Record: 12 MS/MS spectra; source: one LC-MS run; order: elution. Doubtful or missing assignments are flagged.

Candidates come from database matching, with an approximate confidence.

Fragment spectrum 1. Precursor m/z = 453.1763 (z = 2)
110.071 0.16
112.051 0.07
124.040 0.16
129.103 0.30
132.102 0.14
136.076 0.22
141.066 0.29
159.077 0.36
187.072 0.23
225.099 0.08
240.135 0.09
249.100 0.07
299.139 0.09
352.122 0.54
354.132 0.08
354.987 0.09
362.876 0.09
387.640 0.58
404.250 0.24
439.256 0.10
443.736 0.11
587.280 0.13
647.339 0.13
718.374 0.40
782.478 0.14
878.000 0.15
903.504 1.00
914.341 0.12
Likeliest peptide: not identified

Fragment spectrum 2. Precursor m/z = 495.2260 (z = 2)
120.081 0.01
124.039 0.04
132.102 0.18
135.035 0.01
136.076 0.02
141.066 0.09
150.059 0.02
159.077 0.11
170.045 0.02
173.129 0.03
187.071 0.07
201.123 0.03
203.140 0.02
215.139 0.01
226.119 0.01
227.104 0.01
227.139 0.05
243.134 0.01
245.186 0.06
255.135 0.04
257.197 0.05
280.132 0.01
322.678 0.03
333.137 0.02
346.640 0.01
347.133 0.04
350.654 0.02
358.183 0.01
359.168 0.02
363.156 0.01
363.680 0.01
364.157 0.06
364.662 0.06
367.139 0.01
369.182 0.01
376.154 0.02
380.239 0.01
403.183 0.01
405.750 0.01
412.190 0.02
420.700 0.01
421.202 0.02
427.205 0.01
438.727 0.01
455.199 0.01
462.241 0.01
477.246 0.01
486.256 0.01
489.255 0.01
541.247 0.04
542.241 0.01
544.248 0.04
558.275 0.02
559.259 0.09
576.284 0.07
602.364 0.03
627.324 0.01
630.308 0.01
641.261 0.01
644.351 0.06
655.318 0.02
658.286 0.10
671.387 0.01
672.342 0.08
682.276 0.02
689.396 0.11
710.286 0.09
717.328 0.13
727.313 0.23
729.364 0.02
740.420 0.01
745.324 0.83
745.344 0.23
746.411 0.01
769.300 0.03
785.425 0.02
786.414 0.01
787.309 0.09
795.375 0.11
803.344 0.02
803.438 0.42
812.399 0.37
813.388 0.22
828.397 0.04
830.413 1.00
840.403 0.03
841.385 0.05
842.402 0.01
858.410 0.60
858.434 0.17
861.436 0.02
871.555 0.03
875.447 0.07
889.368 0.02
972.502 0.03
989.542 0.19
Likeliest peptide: none found
Part of the spectrum fits: GENSRNSIL (2+, m/z 495.26): 132.10 is y1, 187.07 is b2, 245.19 is y2, 544.25 is b5, 602.36 is y5, 658.29 is b6, 689.40 is y6, 745.32 is b7, 803.44 is y7, 858.41 is b8

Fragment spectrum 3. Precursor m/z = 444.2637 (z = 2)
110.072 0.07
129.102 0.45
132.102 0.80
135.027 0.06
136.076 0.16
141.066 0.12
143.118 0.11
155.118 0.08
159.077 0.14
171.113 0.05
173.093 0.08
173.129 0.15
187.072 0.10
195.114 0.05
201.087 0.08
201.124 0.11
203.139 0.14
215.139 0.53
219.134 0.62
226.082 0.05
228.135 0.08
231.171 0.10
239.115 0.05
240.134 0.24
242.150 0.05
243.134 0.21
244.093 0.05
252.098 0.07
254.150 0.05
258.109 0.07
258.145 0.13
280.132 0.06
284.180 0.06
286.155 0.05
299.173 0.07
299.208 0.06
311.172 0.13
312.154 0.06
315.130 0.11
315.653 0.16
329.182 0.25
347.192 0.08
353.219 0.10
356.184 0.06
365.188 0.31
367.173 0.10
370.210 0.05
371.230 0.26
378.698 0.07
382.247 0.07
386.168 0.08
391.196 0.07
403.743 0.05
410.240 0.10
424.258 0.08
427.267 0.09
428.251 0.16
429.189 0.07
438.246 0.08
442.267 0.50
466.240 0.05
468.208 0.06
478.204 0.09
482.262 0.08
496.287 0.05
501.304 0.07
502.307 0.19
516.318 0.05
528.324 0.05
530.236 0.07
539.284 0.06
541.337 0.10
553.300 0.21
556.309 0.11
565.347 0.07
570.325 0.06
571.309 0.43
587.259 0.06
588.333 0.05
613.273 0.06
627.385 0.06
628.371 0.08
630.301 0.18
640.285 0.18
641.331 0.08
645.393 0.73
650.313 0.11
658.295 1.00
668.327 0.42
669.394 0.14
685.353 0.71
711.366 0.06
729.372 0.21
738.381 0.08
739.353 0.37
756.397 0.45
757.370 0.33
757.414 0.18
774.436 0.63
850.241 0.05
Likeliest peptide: IEKAVQSL, 95%
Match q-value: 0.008
Protein: Actin-related protein 2/3 complex subunit 5 (ARPC5, O15511)
Marked peaks: 132.10 is y1, 201.12 is y2-H2O, 215.14 is a2, 219.13 is y2, 243.13 is b2, 299.17 is internal-AVQ, 299.21 is internal-KAV, 329.18 is y3-H2O, 347.19 is y3, 353.22 is b3-H2O, 371.23 is b3, 424.26 is b4-H2O, 427.27 is internal-KAVQ, 428.25 is y4-H2O, 442.27 is b4, 541.34 is b5, 627.39 is y6-H2O, 628.37 is y6-NH3, 645.39 is y6, 669.39 is b6, 757.41 is y7-NH3, 774.44 is y7
Probably mixed in: YQHTGAVL (2+, m/z 444.73): 231.17 is y2, 429.19 is b3, 530.24 is b4, 587.26 is b5, 658.30 is b6

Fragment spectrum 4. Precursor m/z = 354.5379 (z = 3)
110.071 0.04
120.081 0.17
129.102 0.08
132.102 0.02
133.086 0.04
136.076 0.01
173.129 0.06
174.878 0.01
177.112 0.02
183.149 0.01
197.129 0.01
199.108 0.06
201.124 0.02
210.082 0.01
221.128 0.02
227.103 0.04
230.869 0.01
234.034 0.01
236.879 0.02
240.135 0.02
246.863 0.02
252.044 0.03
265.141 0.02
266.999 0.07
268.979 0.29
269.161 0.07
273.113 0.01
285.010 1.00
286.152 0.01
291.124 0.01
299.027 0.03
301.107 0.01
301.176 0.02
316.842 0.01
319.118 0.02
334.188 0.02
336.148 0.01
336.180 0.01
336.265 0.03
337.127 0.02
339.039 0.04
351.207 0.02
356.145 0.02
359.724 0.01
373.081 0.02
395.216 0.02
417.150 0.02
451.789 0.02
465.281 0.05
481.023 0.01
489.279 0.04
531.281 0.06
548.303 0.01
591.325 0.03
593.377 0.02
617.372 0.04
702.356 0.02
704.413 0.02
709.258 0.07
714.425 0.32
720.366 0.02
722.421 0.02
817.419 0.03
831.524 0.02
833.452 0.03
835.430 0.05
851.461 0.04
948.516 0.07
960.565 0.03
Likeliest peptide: LPEEKPVHL, 90%
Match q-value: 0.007
Protein: Prickle-like protein 1 (PRICKLE1, Q96MT3)
Marked peaks: 110.07 is Imm-H, 132.10 is y1, 183.15 is a2, 269.16 is y2, 316.84 is y8³⁺, 465.28 is y4, 593.38 is y5, 704.41 is y6-H2O, 722.42 is y6, 833.45 is y7-H2O, 851.46 is y7, 948.52 is y8

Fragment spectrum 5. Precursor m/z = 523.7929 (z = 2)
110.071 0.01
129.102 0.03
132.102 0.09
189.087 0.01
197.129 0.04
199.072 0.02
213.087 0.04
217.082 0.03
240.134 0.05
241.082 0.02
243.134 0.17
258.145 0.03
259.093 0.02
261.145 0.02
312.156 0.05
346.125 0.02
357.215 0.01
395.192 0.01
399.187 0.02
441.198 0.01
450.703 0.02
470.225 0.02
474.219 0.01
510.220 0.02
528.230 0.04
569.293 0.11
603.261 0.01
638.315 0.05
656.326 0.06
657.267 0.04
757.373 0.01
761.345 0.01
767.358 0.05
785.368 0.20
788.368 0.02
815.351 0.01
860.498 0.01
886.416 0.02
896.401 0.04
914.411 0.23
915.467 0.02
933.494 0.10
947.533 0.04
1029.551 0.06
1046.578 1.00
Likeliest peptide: LSGTDIGSIAL, 35%; else something unlisted, 65%
Marked peaks: 132.10 is y1, 240.13 is b3-H2O, 258.15 is b3, 474.22 is b5, 569.29 is b6-H2O, 933.49 is y10, 1046.58 is p
Probably mixed in: KEPDVSEEL (2+, m/z 523.26): 261.15 is y2, 470.23 is b4, 656.33 is b6, 785.37 is b7, 788.37 is y7, 914.41 is b8

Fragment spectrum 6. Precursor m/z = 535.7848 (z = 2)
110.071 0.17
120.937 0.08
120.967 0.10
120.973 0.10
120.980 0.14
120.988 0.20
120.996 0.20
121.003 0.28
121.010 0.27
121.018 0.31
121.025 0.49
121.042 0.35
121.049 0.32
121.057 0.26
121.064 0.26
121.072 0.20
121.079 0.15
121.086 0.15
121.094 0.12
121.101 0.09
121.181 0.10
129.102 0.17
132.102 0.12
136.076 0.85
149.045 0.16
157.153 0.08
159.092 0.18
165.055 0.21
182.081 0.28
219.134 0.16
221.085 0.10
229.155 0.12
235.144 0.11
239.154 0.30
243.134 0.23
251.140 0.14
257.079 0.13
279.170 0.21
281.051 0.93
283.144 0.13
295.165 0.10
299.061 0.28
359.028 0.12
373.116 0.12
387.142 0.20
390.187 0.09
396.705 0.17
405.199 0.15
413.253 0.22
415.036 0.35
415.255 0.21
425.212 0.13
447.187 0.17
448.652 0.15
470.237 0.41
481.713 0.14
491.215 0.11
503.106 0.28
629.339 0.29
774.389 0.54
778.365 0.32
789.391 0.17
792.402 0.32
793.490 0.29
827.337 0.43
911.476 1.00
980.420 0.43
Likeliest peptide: unidentified

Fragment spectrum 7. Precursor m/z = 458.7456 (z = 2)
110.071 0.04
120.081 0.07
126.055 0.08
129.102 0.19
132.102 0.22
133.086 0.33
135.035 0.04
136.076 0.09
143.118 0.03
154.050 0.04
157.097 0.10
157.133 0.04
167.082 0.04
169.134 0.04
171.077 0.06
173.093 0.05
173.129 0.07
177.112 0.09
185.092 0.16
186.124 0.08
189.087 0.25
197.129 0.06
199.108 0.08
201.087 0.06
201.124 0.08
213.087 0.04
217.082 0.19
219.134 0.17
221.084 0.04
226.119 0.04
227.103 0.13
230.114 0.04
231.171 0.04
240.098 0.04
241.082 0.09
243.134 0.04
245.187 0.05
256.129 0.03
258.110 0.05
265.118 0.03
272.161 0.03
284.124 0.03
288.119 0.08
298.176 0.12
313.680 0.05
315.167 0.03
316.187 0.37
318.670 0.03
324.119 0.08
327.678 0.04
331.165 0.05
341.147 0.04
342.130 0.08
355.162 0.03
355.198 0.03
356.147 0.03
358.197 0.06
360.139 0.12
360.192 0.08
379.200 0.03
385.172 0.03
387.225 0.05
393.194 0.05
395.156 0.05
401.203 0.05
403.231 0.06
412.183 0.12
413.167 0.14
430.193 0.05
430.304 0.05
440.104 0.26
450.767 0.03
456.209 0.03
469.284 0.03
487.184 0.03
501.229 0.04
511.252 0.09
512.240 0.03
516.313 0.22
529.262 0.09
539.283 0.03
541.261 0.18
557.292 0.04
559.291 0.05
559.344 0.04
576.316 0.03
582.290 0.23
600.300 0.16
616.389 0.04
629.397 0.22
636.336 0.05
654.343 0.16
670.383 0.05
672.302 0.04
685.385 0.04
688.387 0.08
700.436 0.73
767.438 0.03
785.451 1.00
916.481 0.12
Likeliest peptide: MPEEGKIL, 95%
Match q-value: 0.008
Protein: Mediator of RNA polymerase II transcription subunit 24 (MED24, O75448)
Marked peaks: 132.10 is y1, 245.19 is y2, 393.19 is b7²⁺, 430.30 is y4, 487.18 is b4, 559.34 is y5, 670.38 is y6-H2O, 672.30 is b6, 688.39 is y6, 767.44 is y7-H2O, 785.45 is y7, 916.48 is p

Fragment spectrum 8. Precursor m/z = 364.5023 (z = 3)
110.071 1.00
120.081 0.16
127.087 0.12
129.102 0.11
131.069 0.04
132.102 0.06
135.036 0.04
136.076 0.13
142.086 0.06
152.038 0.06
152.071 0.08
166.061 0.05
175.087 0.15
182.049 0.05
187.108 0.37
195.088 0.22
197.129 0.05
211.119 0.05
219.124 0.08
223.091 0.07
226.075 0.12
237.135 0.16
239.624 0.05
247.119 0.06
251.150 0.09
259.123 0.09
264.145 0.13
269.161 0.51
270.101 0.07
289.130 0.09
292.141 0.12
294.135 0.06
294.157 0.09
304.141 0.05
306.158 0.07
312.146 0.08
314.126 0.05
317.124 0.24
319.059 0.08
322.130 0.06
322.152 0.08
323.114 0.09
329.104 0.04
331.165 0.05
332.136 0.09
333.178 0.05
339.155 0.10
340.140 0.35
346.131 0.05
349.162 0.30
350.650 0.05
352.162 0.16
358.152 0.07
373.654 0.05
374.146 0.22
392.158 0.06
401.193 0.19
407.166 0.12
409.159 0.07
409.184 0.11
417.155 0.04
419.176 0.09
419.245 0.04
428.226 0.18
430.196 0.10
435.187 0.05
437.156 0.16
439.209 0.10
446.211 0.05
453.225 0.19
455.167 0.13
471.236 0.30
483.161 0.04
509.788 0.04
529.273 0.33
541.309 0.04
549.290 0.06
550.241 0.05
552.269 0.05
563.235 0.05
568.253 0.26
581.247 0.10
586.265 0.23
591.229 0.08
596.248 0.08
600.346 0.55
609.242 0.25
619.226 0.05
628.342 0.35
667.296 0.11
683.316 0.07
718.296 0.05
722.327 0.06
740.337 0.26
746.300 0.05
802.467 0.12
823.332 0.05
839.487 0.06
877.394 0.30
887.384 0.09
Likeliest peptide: not identified

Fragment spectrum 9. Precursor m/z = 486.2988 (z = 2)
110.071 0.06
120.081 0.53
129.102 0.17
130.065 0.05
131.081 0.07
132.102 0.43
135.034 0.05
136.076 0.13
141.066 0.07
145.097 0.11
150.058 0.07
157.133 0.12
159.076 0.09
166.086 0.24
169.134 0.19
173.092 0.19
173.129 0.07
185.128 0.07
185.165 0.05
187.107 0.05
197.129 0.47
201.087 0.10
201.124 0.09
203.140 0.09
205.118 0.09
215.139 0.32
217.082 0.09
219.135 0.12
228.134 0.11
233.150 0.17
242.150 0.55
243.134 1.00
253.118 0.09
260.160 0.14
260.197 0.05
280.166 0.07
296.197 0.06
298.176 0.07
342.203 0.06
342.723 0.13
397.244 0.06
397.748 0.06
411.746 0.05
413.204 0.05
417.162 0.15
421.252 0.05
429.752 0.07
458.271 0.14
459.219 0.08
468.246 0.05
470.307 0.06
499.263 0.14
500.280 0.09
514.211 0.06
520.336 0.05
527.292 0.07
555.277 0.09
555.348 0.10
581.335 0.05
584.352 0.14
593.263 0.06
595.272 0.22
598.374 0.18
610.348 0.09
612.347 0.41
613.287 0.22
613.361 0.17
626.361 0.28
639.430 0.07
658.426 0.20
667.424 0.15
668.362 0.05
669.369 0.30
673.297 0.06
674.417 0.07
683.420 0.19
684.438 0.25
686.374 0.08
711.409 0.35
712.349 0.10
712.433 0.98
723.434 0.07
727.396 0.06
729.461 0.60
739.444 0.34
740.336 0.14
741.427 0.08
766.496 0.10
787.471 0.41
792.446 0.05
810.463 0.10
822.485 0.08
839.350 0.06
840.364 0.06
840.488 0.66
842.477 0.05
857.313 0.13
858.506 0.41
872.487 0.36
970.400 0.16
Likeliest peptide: ITREIVQI, 45%; else LETRLVQL, 40%; else IERTIVQL, 5%
Marked peaks (top candidate): 132.10 is y1, 197.13 is b2-H2O, 215.14 is b2, 242.15 is y2-H2O, 243.13 is y2-NH3, 260.16 is y2, 298.18 is b5-H2O²⁺, 342.20 is y3-NH3, 411.75 is b7-H2O²⁺, 429.75 is y7²⁺, 500.28 is b4, 613.36 is b5, 684.44 is a6, 712.43 is b6, 739.44 is y6-H2O, 822.49 is b7-H2O, 840.49 is b7, 858.51 is y7

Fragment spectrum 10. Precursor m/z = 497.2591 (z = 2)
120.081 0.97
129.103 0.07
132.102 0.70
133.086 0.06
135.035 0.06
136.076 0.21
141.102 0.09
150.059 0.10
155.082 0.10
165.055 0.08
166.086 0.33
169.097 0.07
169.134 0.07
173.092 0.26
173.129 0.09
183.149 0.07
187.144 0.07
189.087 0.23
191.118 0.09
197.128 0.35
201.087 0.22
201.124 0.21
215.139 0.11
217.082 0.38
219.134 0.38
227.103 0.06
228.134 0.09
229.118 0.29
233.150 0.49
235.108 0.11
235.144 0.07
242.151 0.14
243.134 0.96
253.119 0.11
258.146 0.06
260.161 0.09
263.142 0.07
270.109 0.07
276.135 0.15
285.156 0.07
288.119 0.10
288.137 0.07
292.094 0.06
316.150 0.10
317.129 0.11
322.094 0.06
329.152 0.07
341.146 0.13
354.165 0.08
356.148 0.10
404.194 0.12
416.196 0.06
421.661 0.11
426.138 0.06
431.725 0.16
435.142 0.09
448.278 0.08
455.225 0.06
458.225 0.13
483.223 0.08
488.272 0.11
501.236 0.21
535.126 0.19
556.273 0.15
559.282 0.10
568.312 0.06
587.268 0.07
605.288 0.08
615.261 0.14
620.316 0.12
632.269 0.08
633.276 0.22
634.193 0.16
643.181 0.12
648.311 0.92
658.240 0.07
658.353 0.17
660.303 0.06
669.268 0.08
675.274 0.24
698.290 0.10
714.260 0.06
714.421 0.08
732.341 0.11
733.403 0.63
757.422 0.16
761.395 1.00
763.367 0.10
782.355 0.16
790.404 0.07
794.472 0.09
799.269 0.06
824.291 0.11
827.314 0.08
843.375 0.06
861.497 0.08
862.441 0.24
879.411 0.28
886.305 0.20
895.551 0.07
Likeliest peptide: no reliable match

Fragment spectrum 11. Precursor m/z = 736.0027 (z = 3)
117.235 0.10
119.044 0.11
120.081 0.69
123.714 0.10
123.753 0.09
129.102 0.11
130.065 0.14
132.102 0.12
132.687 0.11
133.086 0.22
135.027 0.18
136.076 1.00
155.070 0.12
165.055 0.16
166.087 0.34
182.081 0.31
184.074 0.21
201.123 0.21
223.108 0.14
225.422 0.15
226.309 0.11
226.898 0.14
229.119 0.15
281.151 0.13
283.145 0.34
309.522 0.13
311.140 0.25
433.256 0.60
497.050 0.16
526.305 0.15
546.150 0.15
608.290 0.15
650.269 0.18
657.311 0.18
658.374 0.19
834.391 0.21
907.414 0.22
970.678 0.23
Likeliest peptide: unknown

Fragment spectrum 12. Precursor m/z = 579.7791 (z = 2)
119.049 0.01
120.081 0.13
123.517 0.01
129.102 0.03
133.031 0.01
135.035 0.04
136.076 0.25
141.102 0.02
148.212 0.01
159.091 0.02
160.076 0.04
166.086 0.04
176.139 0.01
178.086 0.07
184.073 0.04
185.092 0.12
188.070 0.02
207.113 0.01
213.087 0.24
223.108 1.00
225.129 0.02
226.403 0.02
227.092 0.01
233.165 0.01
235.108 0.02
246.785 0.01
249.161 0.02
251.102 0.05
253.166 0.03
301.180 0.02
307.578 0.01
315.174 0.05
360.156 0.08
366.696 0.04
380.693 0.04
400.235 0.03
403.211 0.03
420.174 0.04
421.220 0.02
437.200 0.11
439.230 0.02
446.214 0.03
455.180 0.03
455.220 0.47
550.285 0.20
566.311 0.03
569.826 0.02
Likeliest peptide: none found

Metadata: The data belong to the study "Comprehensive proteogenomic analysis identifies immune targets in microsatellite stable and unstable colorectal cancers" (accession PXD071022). The sample was obtained from Homo sapiens. HLA class I immunopeptidomics of primary colorectal tumours was combined with matched RNA-seq. The aim was to find tumour-associated and aberrantly expressed tumour-specific antigens, and to test whether microsatellite-stable tumours are antigen poor compared with microsatellite-unstable ones. Each tumour gave one immunoprecipitation, injected twice. Frozen tumour tissue was homogenised and lysed in CHAPS. MHC I complexes were immunoprecipitated with W6/32, eluted with acid and peptides desalted on C18 stage tips. Runs used a nanoLC Aurora 25 cm C18 column with a 106 min gradient on an Orbitrap Ascend in DDA mode. Conditions of this sample: material: primary tumor tissue (large intestine); clinical group: colorectal adenocarcinoma; extract: HLA class I peptides (W6/32 immunoprecipitation). No protease digestion was performed before the peptides were measured. Mass spectrometer: Orbitrap Ascend.